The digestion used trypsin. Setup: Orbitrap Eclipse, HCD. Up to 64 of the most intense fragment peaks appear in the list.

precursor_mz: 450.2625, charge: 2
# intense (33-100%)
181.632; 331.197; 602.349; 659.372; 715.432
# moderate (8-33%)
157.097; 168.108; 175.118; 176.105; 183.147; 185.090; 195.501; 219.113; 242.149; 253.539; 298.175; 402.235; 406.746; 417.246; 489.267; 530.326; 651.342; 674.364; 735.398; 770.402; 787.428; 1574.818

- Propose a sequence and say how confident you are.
  1. SPLLSAPSK (confidence 0.99)

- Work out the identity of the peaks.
  a2 = 157.097 | b2 = 185.090 | b3 = 298.175 | y3 = 331.197 | y4 = 402.235 | y8^2 = 406.746 | y5 = 489.267 | y6 = 602.349 | y7 = 715.432 | b8-18 = 735.398

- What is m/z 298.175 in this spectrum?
  m/z 298.175 is identified as b3, representing the first 3 residues (SPL), charge 1+.

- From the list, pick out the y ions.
  y3, y4, y5, y6, y7 and y8.

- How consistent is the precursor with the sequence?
  The calculated m/z equals 450.2635; accordingly, the error equals -2.1 ppm.

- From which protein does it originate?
  Vacuolar basic amino acid transporter 4 (VBA4, Q04602), residues 62 to 70.